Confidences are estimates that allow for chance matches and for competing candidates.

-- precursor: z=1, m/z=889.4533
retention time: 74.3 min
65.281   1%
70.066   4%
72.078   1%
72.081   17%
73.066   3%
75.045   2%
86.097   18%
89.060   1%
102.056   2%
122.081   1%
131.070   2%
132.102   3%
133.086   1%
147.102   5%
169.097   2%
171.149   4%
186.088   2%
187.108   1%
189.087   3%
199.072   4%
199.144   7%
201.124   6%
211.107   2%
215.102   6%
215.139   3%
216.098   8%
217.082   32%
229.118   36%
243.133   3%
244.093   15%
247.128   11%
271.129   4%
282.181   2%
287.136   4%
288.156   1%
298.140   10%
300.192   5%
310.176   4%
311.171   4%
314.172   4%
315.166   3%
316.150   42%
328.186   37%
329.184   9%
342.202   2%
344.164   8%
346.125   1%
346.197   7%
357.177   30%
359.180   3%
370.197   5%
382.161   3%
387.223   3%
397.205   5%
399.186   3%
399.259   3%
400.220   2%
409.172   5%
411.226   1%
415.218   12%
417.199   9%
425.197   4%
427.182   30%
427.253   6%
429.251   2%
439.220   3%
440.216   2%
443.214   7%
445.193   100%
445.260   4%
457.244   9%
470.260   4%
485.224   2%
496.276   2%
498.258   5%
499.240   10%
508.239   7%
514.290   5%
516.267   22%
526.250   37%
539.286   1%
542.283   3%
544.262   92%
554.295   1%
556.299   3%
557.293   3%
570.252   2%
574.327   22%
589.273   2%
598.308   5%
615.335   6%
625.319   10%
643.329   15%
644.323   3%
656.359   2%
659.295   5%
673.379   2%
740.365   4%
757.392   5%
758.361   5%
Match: SEVEVVDL (95%)
Modifications: none | Calculated monoisotopic mass: 888.4440 Da | Share of listed intensity explained: 64% | Bonds covered: 6 of 7 | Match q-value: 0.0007 | Source protein: Protein DENND6B (DENND6B, Q8NEG7) | Position in protein: 530-537 | Neutral mass: 888.446 Da
Assignments: 445.193: b4 | 544.262: b5 | 316.150: b3 | 526.250: b5-H2O | 328.186: y3-H2O | 229.118: y2-H2O | 217.082: b2 | 427.182: b4-H2O | 516.267: a5 | 86.097: L/I immonium | 72.081: V immonium | 643.329: b6 | 247.128: y2 | 625.319: b6-H2O | 417.199: a4 | 443.214: internal EVVD | 199.144: internal VV | 346.197: y3 | 615.335: a6 | 427.253: y4-H2O | 215.102: internal VD | 758.361: b7 | 314.172: internal VVD | 171.149: internal VV-CO | 132.102: y1 | 189.087: a2 | 556.299: y5-H2O | 102.056: E immonium | 673.379: y6 | 187.108: internal VD-CO | 288.156: a3

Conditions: The specimen is from Homo sapiens. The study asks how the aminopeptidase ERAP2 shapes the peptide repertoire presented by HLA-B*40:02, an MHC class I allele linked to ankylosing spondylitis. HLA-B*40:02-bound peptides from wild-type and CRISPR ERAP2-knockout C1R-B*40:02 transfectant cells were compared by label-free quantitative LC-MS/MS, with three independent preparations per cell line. Experimental condition: strain: HMy2.C1R transfected with HLA-B*40:02; material: B lymphoblastoid cells; extract: HLA class I-bound peptides (W6/32 immunoaffinity, acid elution). No enzymatic digestion preceded the measurement of these peptides. The peptide ions were fragmented by HCD; the mass spectrometer was Q Exactive.